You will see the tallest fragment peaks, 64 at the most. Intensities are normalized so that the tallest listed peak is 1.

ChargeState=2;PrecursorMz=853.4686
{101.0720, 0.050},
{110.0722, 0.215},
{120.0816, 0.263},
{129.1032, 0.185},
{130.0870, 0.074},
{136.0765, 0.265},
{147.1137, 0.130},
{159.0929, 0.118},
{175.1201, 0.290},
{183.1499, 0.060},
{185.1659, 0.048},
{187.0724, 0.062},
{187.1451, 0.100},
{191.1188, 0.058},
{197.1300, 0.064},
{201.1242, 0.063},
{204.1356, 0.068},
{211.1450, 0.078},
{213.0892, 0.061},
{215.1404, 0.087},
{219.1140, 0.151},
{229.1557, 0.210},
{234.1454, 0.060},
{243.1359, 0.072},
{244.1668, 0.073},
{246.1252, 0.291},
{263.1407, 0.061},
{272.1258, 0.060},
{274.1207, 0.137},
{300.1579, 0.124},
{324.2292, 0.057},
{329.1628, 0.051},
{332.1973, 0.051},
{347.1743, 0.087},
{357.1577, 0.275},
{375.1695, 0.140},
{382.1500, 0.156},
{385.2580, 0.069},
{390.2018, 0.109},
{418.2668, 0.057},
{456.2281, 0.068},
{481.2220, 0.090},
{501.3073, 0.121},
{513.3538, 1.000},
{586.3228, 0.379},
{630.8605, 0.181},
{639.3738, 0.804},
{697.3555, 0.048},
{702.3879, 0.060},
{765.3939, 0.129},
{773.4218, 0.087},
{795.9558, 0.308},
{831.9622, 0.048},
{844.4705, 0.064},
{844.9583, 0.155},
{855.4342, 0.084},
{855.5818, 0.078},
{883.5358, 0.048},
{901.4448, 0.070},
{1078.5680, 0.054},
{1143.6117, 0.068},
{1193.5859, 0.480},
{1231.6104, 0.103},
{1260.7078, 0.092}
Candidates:
1. DAIEPPTRPTDKPLR	very high
Modifications: none | Molecular formula: C74H124N22O24 | Explained intensity: 40% | Protein: Elongation factor 1-alpha 1 (TEF1, P0CY35) | Species: Candida albicans | Measured neutral mass: 1704.923 Da | Termini: one end was not made by the enzyme | Residues the ladder does not order: P5-T10, P13-L14
Annotation:
{101.0720, 0.050} "unassigned",
{110.0722, 0.215} "unassigned",
{120.0816, 0.263} "unassigned",
{129.1032, 0.185} "unassigned",
{130.0870, 0.074} "unassigned",
{136.0765, 0.265} "unassigned",
{147.1137, 0.130} "unassigned",
{159.0929, 0.118} "unassigned",
{175.1201, 0.290} "y1",
{183.1499, 0.060} "unassigned",
{185.1659, 0.048} "unassigned",
{187.0724, 0.062} "b2",
{187.1451, 0.100} "unassigned",
{191.1188, 0.058} "unassigned",
{197.1300, 0.064} "unassigned",
{201.1242, 0.063} "unassigned",
{204.1356, 0.068} "unassigned",
{211.1450, 0.078} "unassigned",
{213.0892, 0.061} "unassigned",
{215.1404, 0.087} "unassigned",
{219.1140, 0.151} "unassigned",
{229.1557, 0.210} "unassigned",
{234.1454, 0.060} "unassigned",
{243.1359, 0.072} "unassigned",
{244.1668, 0.073} "unassigned",
{246.1252, 0.291} "unassigned",
{263.1407, 0.061} "unassigned",
{272.1258, 0.060} "unassigned",
{274.1207, 0.137} "unassigned",
{300.1579, 0.124} "b3",
{324.2292, 0.057} "unassigned",
{329.1628, 0.051} "unassigned",
{332.1973, 0.051} "unassigned",
{347.1743, 0.087} "unassigned",
{357.1577, 0.275} "unassigned",
{375.1695, 0.140} "unassigned",
{382.1500, 0.156} "unassigned",
{385.2580, 0.069} "y3",
{390.2018, 0.109} "unassigned",
{418.2668, 0.057} "unassigned",
{456.2281, 0.068} "unassigned",
{481.2220, 0.090} "unassigned",
{501.3073, 0.121} "unassigned",
{513.3538, 1.000} "y4",
{586.3228, 0.379} "unassigned",
{630.8605, 0.181} "y11-NH3^2+",
{639.3738, 0.804} "y11^2+",
{697.3555, 0.048} "unassigned",
{702.3879, 0.060} "unassigned",
{765.3939, 0.129} "unassigned",
{773.4218, 0.087} "unassigned",
{795.9558, 0.308} "y14^2+",
{831.9622, 0.048} "unassigned",
{844.4705, 0.064} "p-H2O^2+",
{844.9583, 0.155} "p-NH3^2+",
{855.4342, 0.084} "unassigned",
{855.5818, 0.078} "unassigned",
{883.5358, 0.048} "unassigned",
{901.4448, 0.070} "unassigned",
{1078.5680, 0.054} "b10",
{1143.6117, 0.068} "unassigned",
{1193.5859, 0.480} "b11",
{1231.6104, 0.103} "unassigned",
{1260.7078, 0.092} "y11-NH3"

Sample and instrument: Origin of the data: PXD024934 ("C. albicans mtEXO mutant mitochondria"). Material from Candida albicans was analysed. Experimental condition: material: isolated mitochondria; extract: FASP trypsin digest. The protease used was trypsin. Recorded with HCD fragmentation (instrument: LTQ Orbitrap Elite).